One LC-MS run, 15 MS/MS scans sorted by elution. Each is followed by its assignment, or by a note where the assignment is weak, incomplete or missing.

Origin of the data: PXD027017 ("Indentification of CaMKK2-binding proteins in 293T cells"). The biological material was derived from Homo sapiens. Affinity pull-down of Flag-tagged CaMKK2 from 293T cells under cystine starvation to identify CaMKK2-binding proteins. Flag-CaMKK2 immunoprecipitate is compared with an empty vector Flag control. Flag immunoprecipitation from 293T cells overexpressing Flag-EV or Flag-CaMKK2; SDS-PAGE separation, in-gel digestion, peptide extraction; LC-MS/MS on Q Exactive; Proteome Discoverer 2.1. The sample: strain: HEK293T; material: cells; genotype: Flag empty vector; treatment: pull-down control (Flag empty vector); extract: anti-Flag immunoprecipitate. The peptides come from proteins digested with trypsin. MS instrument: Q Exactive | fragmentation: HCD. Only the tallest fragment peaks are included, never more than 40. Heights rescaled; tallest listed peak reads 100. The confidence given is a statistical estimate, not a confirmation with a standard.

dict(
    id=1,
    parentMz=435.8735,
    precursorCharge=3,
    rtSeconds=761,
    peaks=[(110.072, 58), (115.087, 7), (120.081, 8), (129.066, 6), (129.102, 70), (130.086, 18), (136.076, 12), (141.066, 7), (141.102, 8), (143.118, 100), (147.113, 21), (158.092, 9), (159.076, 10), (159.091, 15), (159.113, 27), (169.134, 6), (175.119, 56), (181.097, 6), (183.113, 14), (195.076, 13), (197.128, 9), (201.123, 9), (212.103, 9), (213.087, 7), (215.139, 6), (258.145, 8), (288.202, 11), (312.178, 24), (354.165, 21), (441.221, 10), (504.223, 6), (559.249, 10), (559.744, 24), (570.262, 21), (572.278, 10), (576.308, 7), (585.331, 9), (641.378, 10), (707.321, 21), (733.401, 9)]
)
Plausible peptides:
* [Carbamidomethyl]-IQNWHEEHR [0.75]
Annotated peaks: 143.118 [a1] | 110.072 [immonium H] | 175.119 [y1] | 559.744 [y8-NH3(2+)] | 312.178 [y2] | 570.262 [y4] | 707.321 [y5] | 354.165 [y5(2+)] | 159.091 [immonium W] | 441.221 [y3] | 559.249 [y8-H2O(2+)] | 158.092 [y1-NH3] | 504.223 [y7(2+)]

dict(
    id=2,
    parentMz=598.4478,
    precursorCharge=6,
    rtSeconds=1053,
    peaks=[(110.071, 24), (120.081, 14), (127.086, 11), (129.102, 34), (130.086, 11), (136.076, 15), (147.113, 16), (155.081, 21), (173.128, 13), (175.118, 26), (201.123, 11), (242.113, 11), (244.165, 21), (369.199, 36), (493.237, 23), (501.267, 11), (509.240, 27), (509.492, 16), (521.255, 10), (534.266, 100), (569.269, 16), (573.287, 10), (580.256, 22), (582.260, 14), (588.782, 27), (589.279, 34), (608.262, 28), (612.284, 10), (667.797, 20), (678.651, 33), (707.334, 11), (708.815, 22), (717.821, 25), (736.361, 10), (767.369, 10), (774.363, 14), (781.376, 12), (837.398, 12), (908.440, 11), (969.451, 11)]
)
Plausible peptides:
* LSGSGTHSHGNQSTTVPGSSSGPLQNHQHVDSSSGR selected as M+1 [0.85]
Molecular formula: C143H226N52O57
Protein match: AMMECR1-like protein (AMMECR1L, Q6DCA0)
Annotated peaks: 678.651 [y20(3+)] | 608.262 [y6] | 175.118 [y1] | 717.821 [b15-H2O(2+)] | 110.071 [immonium H] | 493.237 [y5] | 667.797 [b14-NH3(2+)] | 569.269 [b18(3+)] | 582.260 [b12(2+)] | 173.128 [a2] | 781.376 [y14(2+)] | 707.334 [y7] | 201.123 [b2] | 242.113 [internal PGS] | 521.255 [y14(3+)] | 612.284 [y11(2+)]

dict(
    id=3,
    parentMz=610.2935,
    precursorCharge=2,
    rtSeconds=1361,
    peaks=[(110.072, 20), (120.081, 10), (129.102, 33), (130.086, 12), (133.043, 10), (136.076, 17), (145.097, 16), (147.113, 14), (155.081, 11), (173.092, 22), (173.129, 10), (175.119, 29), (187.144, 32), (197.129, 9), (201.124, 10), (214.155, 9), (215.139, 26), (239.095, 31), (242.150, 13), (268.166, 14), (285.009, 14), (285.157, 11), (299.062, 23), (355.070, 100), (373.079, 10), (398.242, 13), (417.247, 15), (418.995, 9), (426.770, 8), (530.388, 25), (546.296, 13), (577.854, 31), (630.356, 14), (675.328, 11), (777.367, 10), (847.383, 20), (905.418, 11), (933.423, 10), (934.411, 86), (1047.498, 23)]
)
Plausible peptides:
* ATISD[Carbamidomethyl]EEIER [0.70]
Annotated peaks: 934.411 [y7] | 175.119 [y1] | 1047.498 [y8] | 173.092 [b2] | 847.383 [y6] | 145.097 [a2] | 417.247 [y3] | 268.166 [b3-H2O] | 546.296 [y4] | 155.081 [b2-H2O] | 675.328 [y5]

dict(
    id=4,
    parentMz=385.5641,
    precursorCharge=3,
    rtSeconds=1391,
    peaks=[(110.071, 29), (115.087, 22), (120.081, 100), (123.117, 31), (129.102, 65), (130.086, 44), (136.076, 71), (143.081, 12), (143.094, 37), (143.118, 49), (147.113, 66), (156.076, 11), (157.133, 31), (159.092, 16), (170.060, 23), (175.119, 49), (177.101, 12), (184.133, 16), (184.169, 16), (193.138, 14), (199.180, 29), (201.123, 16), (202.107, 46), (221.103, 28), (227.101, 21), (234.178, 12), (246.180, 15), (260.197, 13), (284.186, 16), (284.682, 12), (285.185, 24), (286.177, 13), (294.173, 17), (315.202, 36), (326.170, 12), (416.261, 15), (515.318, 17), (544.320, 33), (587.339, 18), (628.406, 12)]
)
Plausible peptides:
* [Carbamidomethyl]-LKDIGPEVVK [0.20]
* LKD[Carbamidomethyl]IGPEVVK [0.05]
* LK[Carbamidomethyl]DIGPEVVK [0.05]
Annotated peaks (best match): 147.113 [y1] | 129.102 [y1-H2O] | 143.118 [a1] | 130.086 [y1-NH3] | 246.180 [y2] | 286.177 [y5(2+)]

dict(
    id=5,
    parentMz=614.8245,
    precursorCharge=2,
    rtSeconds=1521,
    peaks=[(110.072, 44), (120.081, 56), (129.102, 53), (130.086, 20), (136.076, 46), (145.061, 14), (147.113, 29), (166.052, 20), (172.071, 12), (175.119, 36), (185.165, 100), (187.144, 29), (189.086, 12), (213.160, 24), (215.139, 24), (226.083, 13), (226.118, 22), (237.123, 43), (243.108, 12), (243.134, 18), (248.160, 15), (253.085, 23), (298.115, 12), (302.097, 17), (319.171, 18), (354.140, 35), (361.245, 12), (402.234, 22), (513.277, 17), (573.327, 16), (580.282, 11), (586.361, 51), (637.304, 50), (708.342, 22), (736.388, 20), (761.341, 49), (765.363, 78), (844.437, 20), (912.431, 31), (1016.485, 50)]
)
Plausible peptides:
* LVD[Carbamidomethyl]EEPQLTK [0.85]
Molecular formula: C53H89N13O20
Protein match: ATP-binding cassette sub-family F member 2 (ABCF2, Q9UG63)
Annotated peaks: 185.165 [a2] | 129.102 [y1-H2O] | 586.361 [y5] | 1016.485 [y8] | 147.113 [y1] | 213.160 [b2] | 844.437 [y7] | 130.086 [y1-NH3] | 248.160 [y2] | 361.245 [y3]

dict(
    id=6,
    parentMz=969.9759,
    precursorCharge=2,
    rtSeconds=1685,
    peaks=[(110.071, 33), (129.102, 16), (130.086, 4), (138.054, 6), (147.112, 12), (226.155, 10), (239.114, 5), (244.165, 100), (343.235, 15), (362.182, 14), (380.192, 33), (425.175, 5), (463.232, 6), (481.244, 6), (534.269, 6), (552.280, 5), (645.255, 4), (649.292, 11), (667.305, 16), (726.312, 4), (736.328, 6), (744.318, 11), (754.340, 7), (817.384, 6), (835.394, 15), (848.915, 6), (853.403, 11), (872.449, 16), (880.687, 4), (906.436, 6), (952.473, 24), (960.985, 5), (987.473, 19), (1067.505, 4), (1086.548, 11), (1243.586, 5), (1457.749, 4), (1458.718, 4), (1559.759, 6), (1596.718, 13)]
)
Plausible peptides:
* ELHTADSVVN[Deamidated]GSAQADVPK [0.99]
Molecular formula: C81H131N23O32
Protein match: Protein KTI12 homolog (KTI12, Q96EK9)
Annotated peaks: 244.165 [y2] | 380.192 [b3] | 110.071 [immonium H] | 952.473 [b9] | 987.473 [y10] | 129.102 [y1-H2O] | 872.449 [y9] | 667.305 [b6] | 835.394 [b8-H2O] | 343.235 [y3] | 362.182 [b3-H2O] | 1596.718 [b16] | 147.112 [y1] | 1086.548 [y11] | 853.403 [b8] | 649.292 [b6-H2O] | 226.155 [y2-H2O] | 754.340 [b7] | 848.915 [y17(2+)] | 534.269 [b5-H2O] | 481.244 [b4] | 736.328 [b7-H2O] | 463.232 [b4-H2O] | 1559.759 [y16] | 960.985 [prec-H2O(2+)] | 239.114 [internal HT] | 552.280 [b5] | 130.086 [y1-NH3] | 1458.718 [y15] | 1067.505 [b10]

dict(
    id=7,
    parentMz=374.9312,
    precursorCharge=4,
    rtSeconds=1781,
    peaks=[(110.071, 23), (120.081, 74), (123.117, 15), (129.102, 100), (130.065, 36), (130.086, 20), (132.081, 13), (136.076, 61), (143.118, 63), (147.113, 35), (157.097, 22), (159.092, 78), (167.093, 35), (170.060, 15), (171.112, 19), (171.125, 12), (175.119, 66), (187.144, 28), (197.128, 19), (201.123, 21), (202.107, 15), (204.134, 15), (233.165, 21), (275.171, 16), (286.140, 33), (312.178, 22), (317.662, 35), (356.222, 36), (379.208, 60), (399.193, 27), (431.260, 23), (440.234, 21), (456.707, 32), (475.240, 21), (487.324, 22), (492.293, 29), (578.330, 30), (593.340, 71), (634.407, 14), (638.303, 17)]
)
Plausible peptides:
* LGDLWDYH[Carbamidomethyl]QHR [0.75]
Annotated peaks: 159.092 [immonium W] | 175.119 [y1] | 143.118 [a2] | 136.076 [immonium Y] | 317.662 [y4(2+)] | 286.140 [b3] | 456.707 [y6(2+)] | 399.193 [y5(2+)] | 110.071 [immonium H] | 312.178 [y2] | 440.234 [y3] | 171.112 [b2]

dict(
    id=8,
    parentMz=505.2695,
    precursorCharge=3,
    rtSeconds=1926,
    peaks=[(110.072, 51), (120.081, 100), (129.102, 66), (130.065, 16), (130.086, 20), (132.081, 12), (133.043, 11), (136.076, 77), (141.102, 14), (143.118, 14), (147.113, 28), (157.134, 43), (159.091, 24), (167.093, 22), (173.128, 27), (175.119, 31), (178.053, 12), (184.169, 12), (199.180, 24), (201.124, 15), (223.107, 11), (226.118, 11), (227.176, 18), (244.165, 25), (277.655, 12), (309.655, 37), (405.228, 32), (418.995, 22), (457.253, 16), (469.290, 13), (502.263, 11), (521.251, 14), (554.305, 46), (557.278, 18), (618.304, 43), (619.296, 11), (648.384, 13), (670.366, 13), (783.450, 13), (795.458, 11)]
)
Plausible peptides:
* ILH[Carbamidomethyl]GLGFTPAM[Oxidation]QR [0.30]
* [Carbamidomethyl]-ILHGLGFTPAM[Oxidation]QR [0.05]
Annotated peaks (best match): 120.081 [immonium F] | 110.072 [immonium H] | 554.305 [y5-CH4SO] | 618.304 [y5] | 309.655 [y5(2+)] | 175.119 [y1] | 199.180 [a2] | 227.176 [b2] | 457.253 [y4-CH4SO] | 521.251 [y4] | 648.384 [b6] | 277.655 [y5-CH4SO(2+)] | 795.458 [b7]

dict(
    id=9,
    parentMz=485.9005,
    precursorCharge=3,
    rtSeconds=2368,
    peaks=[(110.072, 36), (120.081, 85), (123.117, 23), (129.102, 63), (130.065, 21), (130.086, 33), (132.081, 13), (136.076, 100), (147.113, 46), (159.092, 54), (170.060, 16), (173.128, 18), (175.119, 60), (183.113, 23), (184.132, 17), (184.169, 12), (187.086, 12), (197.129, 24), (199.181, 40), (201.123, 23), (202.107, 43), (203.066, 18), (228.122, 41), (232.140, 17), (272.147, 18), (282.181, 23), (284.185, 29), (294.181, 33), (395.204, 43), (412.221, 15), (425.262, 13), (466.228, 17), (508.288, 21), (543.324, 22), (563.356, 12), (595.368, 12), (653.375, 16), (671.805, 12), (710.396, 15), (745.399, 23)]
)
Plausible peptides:
* ISDEDWDIIH[Carbamidomethyl]R [0.30]
* ISDEDWD[Carbamidomethyl]IIHR [0.10]
* ISDED[Carbamidomethyl]WDIIHR [0.10]
* ISD[Carbamidomethyl]EDWDIIHR [0.10]
Annotated peaks (best match): 175.119 [y1] | 159.092 [immonium W] | 110.072 [immonium H] | 183.113 [b2-H2O] | 201.123 [b2] | 173.128 [a2] | 710.396 [y5] | 595.368 [y4] | 671.805 [y10(2+)]

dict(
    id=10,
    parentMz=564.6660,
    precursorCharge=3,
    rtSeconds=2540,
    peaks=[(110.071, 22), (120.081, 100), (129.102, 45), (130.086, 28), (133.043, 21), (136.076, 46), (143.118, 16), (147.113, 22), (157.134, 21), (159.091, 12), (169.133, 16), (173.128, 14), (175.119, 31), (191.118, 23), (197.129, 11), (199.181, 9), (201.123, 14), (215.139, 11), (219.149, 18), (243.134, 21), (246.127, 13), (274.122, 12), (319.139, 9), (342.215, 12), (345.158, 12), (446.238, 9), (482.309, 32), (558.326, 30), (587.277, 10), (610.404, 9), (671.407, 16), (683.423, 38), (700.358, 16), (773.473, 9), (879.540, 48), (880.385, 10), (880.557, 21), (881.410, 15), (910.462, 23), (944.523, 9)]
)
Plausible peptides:
* [Carbamidomethyl]-TKDGQILPVPNVVVR [0.15]
* TKD[Carbamidomethyl]GQILPVPNVVVR [0.10]
* TK[Carbamidomethyl]DGQILPVPNVVVR [0.10]
Annotated peaks (best match): 879.540 [y8] | 683.423 [y6] | 175.119 [y1] | 700.358 [b6] | 342.215 [y6(2+)] | 587.277 [b5]

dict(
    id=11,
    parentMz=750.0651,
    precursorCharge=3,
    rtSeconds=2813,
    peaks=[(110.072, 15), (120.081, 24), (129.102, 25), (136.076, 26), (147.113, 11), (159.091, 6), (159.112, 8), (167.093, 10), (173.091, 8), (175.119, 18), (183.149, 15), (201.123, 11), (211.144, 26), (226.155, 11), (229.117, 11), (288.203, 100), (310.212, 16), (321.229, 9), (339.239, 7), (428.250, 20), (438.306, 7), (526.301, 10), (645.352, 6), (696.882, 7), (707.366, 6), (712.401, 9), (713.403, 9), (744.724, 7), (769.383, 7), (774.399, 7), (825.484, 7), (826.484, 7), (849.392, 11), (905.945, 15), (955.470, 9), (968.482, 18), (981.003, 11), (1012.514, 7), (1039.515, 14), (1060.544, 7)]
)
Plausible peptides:
* KPLVLC[Carbamidomethyl]GDLNVAH[Carbamidomethyl]EEIDLR [0.75]
Annotated peaks: 288.203 [y2] | 211.144 [b4-NH3(2+)] | 968.482 [y7] | 175.119 [y1] | 310.212 [internal PLV] | 110.072 [immonium H] | 905.945 [y15(2+)] | 1039.515 [y8] | 201.123 [internal DL-CO] | 226.155 [b2] | 849.392 [y14(2+)] | 229.117 [internal DL] | 321.229 [b3-H2O] | 955.470 [y16(2+)] | 774.399 [y6] | 438.306 [b4] | 339.239 [b3] | 1060.544 [y18(2+)] | 769.383 [y13(2+)] | 645.352 [y5] | 707.366 [y18(3+)]

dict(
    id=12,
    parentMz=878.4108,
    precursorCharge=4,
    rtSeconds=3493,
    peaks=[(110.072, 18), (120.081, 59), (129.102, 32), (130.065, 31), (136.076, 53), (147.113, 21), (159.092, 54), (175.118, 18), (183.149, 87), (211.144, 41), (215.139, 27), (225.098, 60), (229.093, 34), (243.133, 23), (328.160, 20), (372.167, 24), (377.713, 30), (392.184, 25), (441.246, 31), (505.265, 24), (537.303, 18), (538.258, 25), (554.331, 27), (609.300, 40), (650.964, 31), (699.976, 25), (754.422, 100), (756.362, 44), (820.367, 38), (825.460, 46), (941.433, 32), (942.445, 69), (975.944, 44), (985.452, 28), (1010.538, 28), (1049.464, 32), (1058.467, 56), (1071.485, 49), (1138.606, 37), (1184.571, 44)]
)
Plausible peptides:
* SHFTDKETGQEHELIESM[Oxidation]PLLEWFANNYK selected as M+1 [0.90]
Molecular formula: C157H229N39O51S
Protein match: Eukaryotic peptide chain release factor subunit 1 (ETF1, P62495)
Annotated peaks: 183.149 [internal PL-CO] | 942.445 [y7] | 225.098 [b2] | 120.081 [immonium F] | 1058.467 [b18(2+)] | 159.092 [immonium W] | 136.076 [immonium Y] | 1071.485 [y8] | 1184.571 [y9] | 756.362 [y6] | 975.944 [b17-H2O(2+)] | 211.144 [internal PL] | 609.300 [y5] | 820.367 [b14(2+)] | 229.093 [internal NN] | 129.102 [y1-H2O] | 1049.464 [b18-H2O(2+)] | 941.433 [b16(2+)] | 215.139 [internal EL-CO] | 538.258 [y4] | 372.167 [b3] | 243.133 [internal EL] | 147.113 [y1] | 110.072 [immonium H]

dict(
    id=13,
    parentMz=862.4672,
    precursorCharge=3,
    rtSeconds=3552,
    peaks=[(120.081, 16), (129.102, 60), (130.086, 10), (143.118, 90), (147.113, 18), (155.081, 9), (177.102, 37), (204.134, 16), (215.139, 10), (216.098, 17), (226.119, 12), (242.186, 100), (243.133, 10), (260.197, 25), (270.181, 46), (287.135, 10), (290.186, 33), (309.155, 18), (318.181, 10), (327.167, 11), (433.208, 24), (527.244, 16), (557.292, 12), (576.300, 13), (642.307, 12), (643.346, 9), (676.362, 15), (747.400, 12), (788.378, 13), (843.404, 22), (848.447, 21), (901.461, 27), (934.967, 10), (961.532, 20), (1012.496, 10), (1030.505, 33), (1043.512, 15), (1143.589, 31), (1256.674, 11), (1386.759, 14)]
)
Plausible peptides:
* [Carbamidomethyl]-FLDPLPTSGITPGATVLTASGQTVGK [0.35]
Annotated peaks: 129.102 [y1-H2O] | 177.102 [a1] | 290.186 [a2] | 433.208 [b3] | 848.447 [y9] | 961.532 [y10] | 147.113 [y1] | 216.098 [internal ASG] | 120.081 [immonium F] | 204.134 [y2] | 676.362 [y7] | 1386.759 [y15] | 747.400 [y8] | 557.292 [internal PTSGIT] | 226.119 [internal PGA] | 327.167 [internal TPGA] | 130.086 [y1-NH3] | 287.135 [internal GQT] | 318.181 [b2] | 643.346 [b5]

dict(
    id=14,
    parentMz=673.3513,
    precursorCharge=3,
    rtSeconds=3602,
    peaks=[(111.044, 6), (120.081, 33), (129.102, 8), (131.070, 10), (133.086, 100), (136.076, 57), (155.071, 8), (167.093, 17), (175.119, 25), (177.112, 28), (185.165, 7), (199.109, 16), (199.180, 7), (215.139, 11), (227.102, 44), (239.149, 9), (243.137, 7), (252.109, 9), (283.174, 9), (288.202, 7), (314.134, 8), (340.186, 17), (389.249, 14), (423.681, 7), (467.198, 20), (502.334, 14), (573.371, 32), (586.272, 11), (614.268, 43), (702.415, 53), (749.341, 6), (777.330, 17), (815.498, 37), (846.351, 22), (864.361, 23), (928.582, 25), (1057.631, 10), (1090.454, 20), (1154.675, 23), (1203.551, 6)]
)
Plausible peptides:
* H[Carbamidomethyl]GSGAFYSPELLEALTLR [0.55]
* [Carbamidomethyl]-HGSGAFYSPELLEALTLR [0.15]
Annotated peaks (best match): 136.076 [immonium Y] | 702.415 [y6] | 227.102 [internal PE] | 614.268 [b6] | 815.498 [y7] | 120.081 [immonium F] | 573.371 [y5] | 928.582 [y8] | 175.119 [y1] | 1154.675 [y10] | 864.361 [b8] | 846.351 [b8-H2O] | 467.198 [b5] | 1090.454 [b10] | 340.186 [internal PEL] | 777.330 [b7] | 167.093 [a1] | 199.109 [internal PE-CO] | 502.334 [y4] | 389.249 [y3] | 215.139 [internal LT] | 586.272 [a6] | 1057.631 [y9] | 252.109 [b2] | 314.134 [internal SPE] | 288.202 [y2] | 423.681 [b8-H2O(2+)] | 1203.551 [b11]

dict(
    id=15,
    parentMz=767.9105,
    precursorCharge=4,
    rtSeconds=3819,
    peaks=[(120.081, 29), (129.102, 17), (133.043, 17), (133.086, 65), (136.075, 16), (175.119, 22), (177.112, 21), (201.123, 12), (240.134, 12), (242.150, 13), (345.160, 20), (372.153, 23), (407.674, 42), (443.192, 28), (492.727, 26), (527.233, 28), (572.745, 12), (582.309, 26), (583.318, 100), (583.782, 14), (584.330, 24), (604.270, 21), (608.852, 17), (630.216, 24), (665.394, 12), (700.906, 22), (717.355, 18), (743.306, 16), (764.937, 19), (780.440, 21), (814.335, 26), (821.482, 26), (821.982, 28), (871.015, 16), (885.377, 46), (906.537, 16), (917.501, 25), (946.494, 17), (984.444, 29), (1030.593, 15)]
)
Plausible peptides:
* M[Oxidation]NE[Dehydrated]EQIAAVC[Carbamidomethyl]LAVLQALSVLHAQGVIHR [0.45]
* M[Oxidation]NEE[Dehydrated]QIAAVC[Carbamidomethyl]LAVLQALSVLHAQGVIHR [0.45]
Protein match: Serine/threonine-protein kinase PAK 4 (PAK4, O96013)
Annotated peaks (best match): 885.377 [b8] | 984.444 [b9] | 821.982 [y15(2+) iso1] | 814.335 [b7] | 821.482 [y15(2+)] | 917.501 [y8] | 630.216 [b5] | 700.906 [y13(2+)] | 175.119 [y1] | 780.440 [y7] | 345.160 [internal C[Carbamidomethyl]LA] | 764.937 [y14(2+)] | 608.852 [y11(2+)] | 133.043 [immonium C(cam)] | 906.537 [y17(2+)] | 871.015 [y16(2+)] | 743.306 [b6] | 1030.593 [y9] | 242.150 [internal AAV] | 665.394 [y12(2+)]